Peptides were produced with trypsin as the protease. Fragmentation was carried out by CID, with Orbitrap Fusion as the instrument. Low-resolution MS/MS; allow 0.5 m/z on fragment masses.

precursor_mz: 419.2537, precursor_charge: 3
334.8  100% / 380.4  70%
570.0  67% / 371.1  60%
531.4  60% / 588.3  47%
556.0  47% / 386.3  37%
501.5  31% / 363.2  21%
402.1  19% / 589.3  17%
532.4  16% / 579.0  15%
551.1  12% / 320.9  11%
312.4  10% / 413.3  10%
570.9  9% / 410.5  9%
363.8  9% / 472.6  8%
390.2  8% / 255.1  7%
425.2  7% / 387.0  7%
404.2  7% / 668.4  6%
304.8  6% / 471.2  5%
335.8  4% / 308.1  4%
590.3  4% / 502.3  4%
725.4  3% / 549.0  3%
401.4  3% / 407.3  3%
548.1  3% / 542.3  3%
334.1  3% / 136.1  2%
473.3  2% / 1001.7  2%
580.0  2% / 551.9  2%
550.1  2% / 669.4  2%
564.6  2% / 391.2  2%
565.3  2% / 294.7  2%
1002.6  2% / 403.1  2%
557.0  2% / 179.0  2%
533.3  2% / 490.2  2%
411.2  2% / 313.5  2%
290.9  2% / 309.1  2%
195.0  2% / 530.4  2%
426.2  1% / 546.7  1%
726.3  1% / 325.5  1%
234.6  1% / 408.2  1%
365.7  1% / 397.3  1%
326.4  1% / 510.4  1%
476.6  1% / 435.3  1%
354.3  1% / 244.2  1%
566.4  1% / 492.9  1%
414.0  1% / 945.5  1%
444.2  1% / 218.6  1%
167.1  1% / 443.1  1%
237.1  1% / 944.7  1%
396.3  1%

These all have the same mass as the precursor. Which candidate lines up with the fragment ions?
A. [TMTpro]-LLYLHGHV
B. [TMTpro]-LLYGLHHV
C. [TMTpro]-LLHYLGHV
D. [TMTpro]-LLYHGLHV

C, that is, [TMTpro]-LLHYLGHV. How many b and y ions does each candidate match? 10 for A, 7 for B, 15 for C and 8 for D.

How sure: 99%
Peaks accounted for: 334.8 = b(3)++ | 380.4 = b(7)+++ | 570.0 = b(7)++ | 531.4 = b(2) | 588.3 = y(5) | 501.5 = b(6)++ | 363.2 = y(6)++ | 589.3 = y(5) isotope | 532.4 = b(2) isotope | 312.4 = y(3) | 413.3 = precursor-H2O+++ | 390.2 = a(1) | 255.1 = y(2) | 425.2 = y(4) | 668.4 = b(3) | 725.4 = y(6) | 136.1 = Y immonium | 1001.7 = b(6) | 669.4 = b(3) isotope | 1002.6 = b(6) isotope | 426.2 = y(4) isotope | 726.3 = y(6) isotope